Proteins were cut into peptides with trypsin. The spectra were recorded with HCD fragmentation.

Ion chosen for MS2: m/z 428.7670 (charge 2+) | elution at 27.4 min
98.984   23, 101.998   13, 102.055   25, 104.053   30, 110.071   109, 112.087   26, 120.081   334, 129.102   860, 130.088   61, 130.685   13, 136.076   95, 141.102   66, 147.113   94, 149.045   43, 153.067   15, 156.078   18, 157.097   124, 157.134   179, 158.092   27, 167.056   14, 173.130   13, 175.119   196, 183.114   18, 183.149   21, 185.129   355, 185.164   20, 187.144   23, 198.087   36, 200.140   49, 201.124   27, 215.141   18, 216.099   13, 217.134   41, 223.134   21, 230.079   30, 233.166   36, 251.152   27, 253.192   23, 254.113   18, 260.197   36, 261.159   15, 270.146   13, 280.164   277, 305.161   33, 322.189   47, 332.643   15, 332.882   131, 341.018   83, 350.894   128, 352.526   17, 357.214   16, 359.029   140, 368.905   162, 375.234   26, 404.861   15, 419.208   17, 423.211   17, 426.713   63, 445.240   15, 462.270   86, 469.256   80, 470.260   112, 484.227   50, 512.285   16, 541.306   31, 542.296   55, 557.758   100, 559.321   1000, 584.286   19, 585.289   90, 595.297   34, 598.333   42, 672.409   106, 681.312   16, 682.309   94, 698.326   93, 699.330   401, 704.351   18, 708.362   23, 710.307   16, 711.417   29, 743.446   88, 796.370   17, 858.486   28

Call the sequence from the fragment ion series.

The precursor, m/z 428.7670 with charge state 2+, has neutral mass 855.519 Da.

Take water plus a proton (19.018) as the start and read the y series from the C-terminus:
y1 175.119: +156.101 = R
y3 375.234: +200.115 = a gap (could be L/I + S, or T + V, in either order)
y4 462.270: +87.036 = S
y5 559.321: +97.051 = P
y6 672.409: +113.088 = L/I
y7 743.446: +71.037 = A
From the last y ion up to MH+: 113.08 = L/I

These singly charged ions give only part of the sequence: LALPS(200.115 Da)R. Read L as L or I.

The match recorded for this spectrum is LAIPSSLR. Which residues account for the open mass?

SL accounts for the 200.115 gap (calc. 200.116).
Its calculated mass is 855.518 Da, and the precursor gives 855.519.

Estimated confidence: confident
Assigned peaks:
| m/z | ion |
|---|---|
| 175.119 | y1 +R |
| 375.234 | y3 +SL |
| 462.270 | y4 +S |
| 559.321 | y5 +P |
| 280.164 | y5^2 |
| 672.409 | y6 +I |
| 743.446 | y7 +A |
| 185.129 | b2 +LA |
| 158.092 | y1-NH3 |
| 445.240 | y4-NH3 |
| 541.306 | y5-H2O |
| 542.296 | y5-NH3 |
| 157.134 | a2 |
| 112.087 | immonium R-NH3 |